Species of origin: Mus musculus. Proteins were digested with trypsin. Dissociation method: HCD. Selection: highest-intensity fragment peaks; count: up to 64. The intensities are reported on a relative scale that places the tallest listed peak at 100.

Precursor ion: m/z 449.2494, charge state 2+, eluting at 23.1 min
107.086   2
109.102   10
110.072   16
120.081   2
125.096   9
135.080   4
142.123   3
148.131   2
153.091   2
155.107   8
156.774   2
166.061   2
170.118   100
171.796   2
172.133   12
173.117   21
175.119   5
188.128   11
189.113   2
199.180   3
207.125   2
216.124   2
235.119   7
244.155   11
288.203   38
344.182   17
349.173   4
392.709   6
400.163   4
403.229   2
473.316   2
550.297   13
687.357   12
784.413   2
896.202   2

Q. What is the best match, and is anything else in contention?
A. LPHFDLR
Confidence in the match: very high, 99%
Competing matches: none found

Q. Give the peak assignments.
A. 110.072 is immonium H | 120.081 is immonium F | 175.119 is y1 | 288.203 is y2 | 344.182 is y5++ | 392.709 is y6++ | 400.163 is HFD internal | 403.229 is y3 | 550.297 is y4 | 687.357 is y5 | 784.413 is y6

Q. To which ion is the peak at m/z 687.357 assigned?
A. The signal at m/z 687.357 corresponds to y5, namely the last 5 residues (HFDLR), charge 1+.

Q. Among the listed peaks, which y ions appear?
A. y1, y2, y3, y4, y5 and y6.

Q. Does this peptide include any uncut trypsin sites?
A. No, none.